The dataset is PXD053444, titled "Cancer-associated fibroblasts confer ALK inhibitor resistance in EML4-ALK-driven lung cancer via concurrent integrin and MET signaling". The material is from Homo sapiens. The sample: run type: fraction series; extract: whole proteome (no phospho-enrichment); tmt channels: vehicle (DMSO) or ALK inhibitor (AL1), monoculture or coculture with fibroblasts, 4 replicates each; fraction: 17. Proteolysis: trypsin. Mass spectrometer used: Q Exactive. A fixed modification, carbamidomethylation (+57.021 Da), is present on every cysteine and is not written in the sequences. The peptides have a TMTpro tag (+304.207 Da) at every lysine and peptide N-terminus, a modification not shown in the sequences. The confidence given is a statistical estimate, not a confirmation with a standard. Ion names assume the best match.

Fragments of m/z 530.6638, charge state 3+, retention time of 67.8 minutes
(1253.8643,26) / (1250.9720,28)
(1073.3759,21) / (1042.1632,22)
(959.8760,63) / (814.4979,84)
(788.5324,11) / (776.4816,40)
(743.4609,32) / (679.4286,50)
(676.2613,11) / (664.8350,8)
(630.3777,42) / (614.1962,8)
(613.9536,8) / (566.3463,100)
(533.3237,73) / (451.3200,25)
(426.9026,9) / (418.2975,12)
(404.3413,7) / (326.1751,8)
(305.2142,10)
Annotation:
451.3200 y1
566.3463 y2
679.4286 y3
776.4816 y4
418.2975 b1
533.3237 b2
630.3777 b3
743.4609 b4
814.4979 b5
305.2142 whole tag
Interpretation: IDPLAPLDK
Confidence: firm
Runners-up: none in contention
Molecular formula: C61[13C]14H126N12[15N]4O20 | Calculated mass: 1588.9685 Da | Precursor error: +0.6 ppm | Explained intensity: 67% | Cleavages seen: 8 of 8 | Neutral mass: 1588.970 Da